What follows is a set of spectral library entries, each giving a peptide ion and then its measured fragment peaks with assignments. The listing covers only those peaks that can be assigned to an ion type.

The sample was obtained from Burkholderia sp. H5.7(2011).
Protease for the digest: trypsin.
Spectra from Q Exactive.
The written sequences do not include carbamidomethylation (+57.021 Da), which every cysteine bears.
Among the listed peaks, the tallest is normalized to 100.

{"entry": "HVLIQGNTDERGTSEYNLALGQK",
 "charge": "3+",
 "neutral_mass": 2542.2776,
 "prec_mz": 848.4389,
 "ions": {"185.13": [3, "LA internal"], "185.17": [2, "VL-CO internal"], "186.09": [2, "QG internal"], "209.14": [100, "a2+"], "213.16": [3, "VL internal"], "237.13": [91, "b2+"], "257.16": [5, "y2-H2O+"], "258.14": [7, "y2-NH3+"], "275.17": [5, "y2+"], "299.17": [3, "IQG internal"], "315.17": [2, "y3-NH3+"], "332.20": [43, "b3-H2O+"], "350.22": [23, "b3+"], "435.31": [5, "a4+"], "445.28": [21, "y4+"], "463.30": [14, "b4+"], "516.31": [15, "y5+"], "591.37": [6, "b5+"], "629.40": [3, "y6+"], "648.37": [1, "b6+"], "743.44": [2, "y7+"], "774.88": [2, "y14-NH3++"], "783.40": [17, "y14++"], "783.90": [24, "y14++ M+1"], "819.38": [3, "b15++"], "842.77": [7, "precursor-NH3+++"], "900.93": [3, "b16++"], "901.43": [4, "b16++ M+1"], "906.50": [3, "y8+"], "948.95": [4, "b17-H2O++"], "949.44": [3, "b17-NH3++"], "957.95": [8, "b17++"], "958.46": [16, "b17++ M+1"], "976.98": [12, "y18++"], "977.47": [26, "y18++ M+1"], "978.49": [11, "b9+"], "1014.50": [5, "b18++"], "1015.00": [9, "b18++ M+1"], "1032.49": [10, "y19-NH3++"], "1032.99": [17, "y19-NH3++ M+1"], "1041.00": [13, "y19++"], "1041.50": [26, "b19-NH3++"], "1050.02": [5, "b19++"], "1089.04": [2, "y20-NH3++"], "1097.55": [13, "y20++"], "1098.05": [35, "b20-NH3++"], "1106.55": [1, "b20++"], "1107.04": [4, "b20++ M+1"], "1145.07": [1, "y21-H2O++"], "1145.59": [10, "y21-NH3++"], "1154.10": [41, "y21++"], "1203.64": [7, "y22++"]}}
Reliability: confident, 99%

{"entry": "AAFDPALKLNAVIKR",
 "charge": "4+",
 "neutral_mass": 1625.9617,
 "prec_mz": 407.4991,
 "ions": {"115.09": [61, "a2+"], "120.08": [100, "Imm-F"], "141.10": [16, "PA-CO internal"], "143.08": [27, "b2+"], "143.12": [6, "AV-CO internal"], "157.13": [6, "AL-CO internal"], "158.09": [2, "y1-NH3+"], "169.10": [28, "PA internal"], "171.11": [2, "AV internal"], "175.12": [29, "y1+"], "185.09": [4, "DP-CO internal"], "185.13": [4, "AL internal"], "191.12": [38, "AF-CO internal"], "213.09": [2, "DP internal"], "219.11": [9, "AF internal"], "228.13": [2, "LN internal"], "235.11": [24, "FD-CO internal"], "242.19": [10, "LK internal"], "263.10": [21, "FD internal"], "282.18": [14, "PAL internal"], "284.12": [10, "DPA internal"], "290.15": [1, "b3+"], "303.22": [7, "y2+"], "334.14": [2, "AFD internal"], "397.21": [1, "DPAL internal"], "410.28": [2, "PALK internal"], "416.30": [25, "y3+"], "426.31": [2, "ALKL internal"], "446.61": [6, "y12+++"], "462.80": [4, "y8-NH3++"], "471.32": [20, "y8++"], "515.37": [10, "y4+"], "519.35": [1, "y9-NH3++"], "523.36": [5, "PALKL internal"], "527.86": [27, "y9++"], "554.87": [2, "y10-NH3++"], "563.38": [32, "y10++"], "586.40": [12, "y5+"], "603.39": [2, "y11-NH3++"], "611.90": [73, "y11++"], "669.42": [10, "y12++"], "683.42": [2, "y6-NH3+"], "700.45": [30, "y6+"], "796.51": [2, "y7-NH3+"], "813.53": [51, "y7+"], "941.63": [21, "y8+"], "1125.75": [2, "y10+"]}}
Reliability: confident, 99%

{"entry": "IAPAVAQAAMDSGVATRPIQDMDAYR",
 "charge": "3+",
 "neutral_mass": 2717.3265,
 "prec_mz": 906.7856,
 "ions": {"240.13": [13, "APA internal"], "268.17": [55, "PAV internal"], "271.14": [3, "AQA internal"], "282.18": [9, "b3+"], "299.17": [3, "VAQ internal"], "325.23": [3, "a4+"], "339.20": [37, "PIQ internal"], "353.22": [13, "b4+"], "409.22": [35, "y3+"], "424.29": [6, "a5+"], "452.29": [11, "b5+"], "467.26": [16, "PAVAQ internal"], "538.30": [15, "PAVAQA internal"], "655.29": [21, "y5+"], "718.85": [3, "y12++"], "796.89": [3, "y14++"], "840.41": [51, "y15++"], "897.94": [21, "y16++"], "898.44": [33, "y16++ M+1"], "963.45": [23, "y17++"], "963.95": [38, "y17++ M+1"], "998.97": [42, "y18++"], "999.47": [79, "y18++ M+1"], "1034.49": [55, "y19++"], "1034.99": [100, "y19++ M+1"], "1089.51": [6, "y20-H2O++"], "1090.01": [15, "y20-NH3++"], "1090.51": [27, "y9-H2O+"], "1098.52": [28, "y20++"], "1099.02": [70, "y20++ M+1"], "1108.51": [11, "y9+"], "1125.52": [5, "y21-NH3++"], "1183.58": [20, "b13+"], "1219.09": [3, "y23++"], "1267.60": [7, "y24++"]}}
Reliability: confident, 99%

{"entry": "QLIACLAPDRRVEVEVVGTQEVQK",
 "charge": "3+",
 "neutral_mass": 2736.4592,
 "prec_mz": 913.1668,
 "ions": {"214.16": [18, "a2+"], "228.13": [5, "VQ internal"], "242.15": [15, "b2+"], "257.16": [24, "y2-H2O+"], "258.14": [32, "y2-NH3+"], "275.17": [28, "y2+"], "355.23": [5, "b3+"], "374.24": [13, "y3+"], "503.28": [8, "y4+"], "569.28": [3, "b5-NH3+"], "614.31": [3, "y5-NH3+"], "761.91": [3, "b13++"], "762.41": [5, "b13++ M+1"], "789.41": [13, "y7+"], "878.49": [28, "y15++"], "878.99": [33, "y15++ M+1"], "888.47": [4, "y8+"], "907.15": [11, "precursor-H2O+++"], "907.50": [54, "precursor-NH3+++"], "907.82": [100, "precursor-NH3+++ M+1"], "925.50": [4, "b16++"], "966.52": [4, "b17-NH3++"], "975.04": [5, "b17++"], "975.52": [11, "y17-H2O++"], "982.51": [8, "b9+"], "1045.07": [4, "b19-H2O++"], "1045.56": [8, "b19-NH3++"], "1054.07": [5, "b19++"], "1109.59": [8, "b20-NH3++"], "1118.09": [12, "b20++"], "1173.62": [4, "b21-H2O++"], "1174.11": [18, "b21-NH3++"], "1182.64": [37, "b21++"], "1183.13": [95, "y21-H2O++"], "1223.64": [9, "b22-NH3++"], "1224.15": [17, "b22-NH3++ M+1"], "1232.16": [20, "b22++"], "1296.18": [9, "b23++"], "1296.70": [29, "y23-NH3++"]}}
Reliability: confident, 99%